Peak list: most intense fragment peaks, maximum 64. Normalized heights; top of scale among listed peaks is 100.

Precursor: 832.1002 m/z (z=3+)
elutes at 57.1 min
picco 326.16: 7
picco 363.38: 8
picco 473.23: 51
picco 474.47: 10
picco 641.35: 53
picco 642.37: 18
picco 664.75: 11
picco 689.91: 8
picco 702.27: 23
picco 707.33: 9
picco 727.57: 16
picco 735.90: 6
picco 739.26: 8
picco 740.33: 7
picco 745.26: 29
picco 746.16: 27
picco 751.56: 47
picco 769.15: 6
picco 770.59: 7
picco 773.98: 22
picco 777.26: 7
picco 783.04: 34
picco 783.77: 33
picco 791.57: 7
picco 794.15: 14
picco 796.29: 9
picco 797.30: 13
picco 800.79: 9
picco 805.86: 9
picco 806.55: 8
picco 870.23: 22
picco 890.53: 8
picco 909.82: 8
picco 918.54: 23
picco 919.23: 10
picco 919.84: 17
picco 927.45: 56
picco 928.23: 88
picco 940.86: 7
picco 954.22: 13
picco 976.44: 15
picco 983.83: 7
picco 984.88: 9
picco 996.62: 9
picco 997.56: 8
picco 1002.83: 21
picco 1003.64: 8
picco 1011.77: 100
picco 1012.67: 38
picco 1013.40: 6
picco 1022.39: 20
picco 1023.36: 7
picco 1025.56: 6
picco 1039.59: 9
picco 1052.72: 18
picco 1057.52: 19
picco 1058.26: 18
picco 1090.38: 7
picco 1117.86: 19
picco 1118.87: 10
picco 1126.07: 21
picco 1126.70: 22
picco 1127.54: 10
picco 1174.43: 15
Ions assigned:
y4 473.23
y6 641.35
y18(2+) 1022.39
y19(2+) 1057.52
y20(2+) 1126.07
b9 1025.56
b16(2+) 927.45
b17(2+) 976.44
b18(2+) 1011.77
b19(3+) 707.33
b20(2+) 1117.86
b21(2+) 1174.43
b7-18 797.30
b16-18(2+) 918.54
b21(3+) or y14-18(2+) 783.04
y6 isotope 642.37
Leading candidate: DKHASFEPIKKEKESVPAPDLE - high
Mods: none
Molecular formula: C111H176N28O37
Share of listed intensity explained: 40%
Cleavages seen: 10 of 21

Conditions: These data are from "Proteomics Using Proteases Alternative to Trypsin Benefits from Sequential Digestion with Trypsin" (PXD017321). The material is from Schizosaccharomyces pombe OY26. Sample conditions: strain: oy26; material: whole cell lysate; extract: in-gel digest with AspN. The peptides result from digestion with Asp-N. Tandem mass spectra were obtained on LTQ Orbitrap Elite by means of CID fragmentation. Low-resolution MS/MS; allow 0.5 m/z on fragment masses.